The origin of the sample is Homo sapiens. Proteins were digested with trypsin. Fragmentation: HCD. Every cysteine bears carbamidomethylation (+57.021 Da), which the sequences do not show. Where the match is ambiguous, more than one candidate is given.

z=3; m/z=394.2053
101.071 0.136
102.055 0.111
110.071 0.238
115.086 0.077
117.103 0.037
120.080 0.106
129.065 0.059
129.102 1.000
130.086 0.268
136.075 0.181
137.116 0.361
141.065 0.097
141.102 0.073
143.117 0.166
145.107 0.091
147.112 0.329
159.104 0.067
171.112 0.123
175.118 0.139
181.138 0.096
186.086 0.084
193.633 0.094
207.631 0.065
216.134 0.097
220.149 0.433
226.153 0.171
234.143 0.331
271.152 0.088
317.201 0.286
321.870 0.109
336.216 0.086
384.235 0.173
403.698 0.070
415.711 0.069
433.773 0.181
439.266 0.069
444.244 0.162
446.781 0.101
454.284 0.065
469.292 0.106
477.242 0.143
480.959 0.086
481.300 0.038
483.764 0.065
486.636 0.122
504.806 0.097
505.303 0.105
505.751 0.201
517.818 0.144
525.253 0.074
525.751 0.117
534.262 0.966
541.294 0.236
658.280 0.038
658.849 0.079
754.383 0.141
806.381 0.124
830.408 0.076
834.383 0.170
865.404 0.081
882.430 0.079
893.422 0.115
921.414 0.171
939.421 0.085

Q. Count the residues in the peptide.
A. 11 residues.

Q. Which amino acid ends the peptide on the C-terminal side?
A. K (lysine).

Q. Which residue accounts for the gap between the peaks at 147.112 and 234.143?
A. The spacing of 87.031 matches serine (S), whose residue mass is 87.032.

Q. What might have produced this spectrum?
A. IGGAQNRSYSK (confident)

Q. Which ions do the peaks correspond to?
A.
147.11 → y1
234.14 → y2
754.38 → y6
882.43 → y7
477.24 → y8^2
505.75 → y9^2
534.26 → y10^2
171.11 → b2
129.10 → y1-H2O
130.09 → y1-NH3
216.13 → y2-H2O
865.40 → y7-NH3
525.25 → y10-H2O^2
525.75 → y10-NH3^2
143.12 → a2
186.09 → int(GGA)
101.07 → immonium Q
136.08 → immonium Y

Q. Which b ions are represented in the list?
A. b2.